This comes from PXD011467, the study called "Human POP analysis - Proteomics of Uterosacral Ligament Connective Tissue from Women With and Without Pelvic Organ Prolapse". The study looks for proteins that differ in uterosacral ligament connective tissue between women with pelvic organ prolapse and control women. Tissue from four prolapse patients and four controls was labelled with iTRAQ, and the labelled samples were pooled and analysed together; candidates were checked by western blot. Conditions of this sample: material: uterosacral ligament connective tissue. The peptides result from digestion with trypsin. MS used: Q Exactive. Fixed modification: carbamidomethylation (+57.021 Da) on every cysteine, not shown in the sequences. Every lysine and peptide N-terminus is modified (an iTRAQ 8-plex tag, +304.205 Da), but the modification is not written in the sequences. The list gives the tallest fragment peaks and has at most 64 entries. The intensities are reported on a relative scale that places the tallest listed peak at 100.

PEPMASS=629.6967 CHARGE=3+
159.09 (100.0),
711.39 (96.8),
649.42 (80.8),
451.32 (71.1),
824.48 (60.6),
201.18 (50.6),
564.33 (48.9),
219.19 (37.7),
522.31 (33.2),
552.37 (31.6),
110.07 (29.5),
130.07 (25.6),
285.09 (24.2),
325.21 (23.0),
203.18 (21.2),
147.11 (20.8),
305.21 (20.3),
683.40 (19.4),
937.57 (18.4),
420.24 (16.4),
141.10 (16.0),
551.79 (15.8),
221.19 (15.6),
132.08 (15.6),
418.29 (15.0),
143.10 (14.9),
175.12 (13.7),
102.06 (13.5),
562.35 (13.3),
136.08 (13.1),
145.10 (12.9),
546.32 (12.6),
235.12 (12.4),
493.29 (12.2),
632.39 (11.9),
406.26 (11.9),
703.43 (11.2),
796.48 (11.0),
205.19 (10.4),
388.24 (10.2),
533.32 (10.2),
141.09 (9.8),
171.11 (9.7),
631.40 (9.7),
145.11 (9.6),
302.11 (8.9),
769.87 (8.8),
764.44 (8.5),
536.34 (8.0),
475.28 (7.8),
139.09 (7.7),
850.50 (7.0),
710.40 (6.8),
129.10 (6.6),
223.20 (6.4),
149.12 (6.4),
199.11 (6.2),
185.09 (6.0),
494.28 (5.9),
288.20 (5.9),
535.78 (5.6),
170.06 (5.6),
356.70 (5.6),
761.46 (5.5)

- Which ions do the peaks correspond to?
  451.32: y1 +K
552.37: y2 +T
649.42: y3 +P
325.21: y3 2+
764.44: y4 +D
406.26: b1 +T
493.29: b2 +S
564.33: b3 +A
711.39: b4 +F
824.48: b5 +L
937.57: b6 +L
631.40: y3-H2O
632.39: y3-NH3
475.28: b2-H2O
546.32: b3-H2O
683.40: a4
796.48: a5
171.11: int PT-CO
199.11: int PT
302.11: int WD
159.09: Imm-W
305.21: whole tag

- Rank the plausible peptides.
  TSAFLLWDPTK - 99%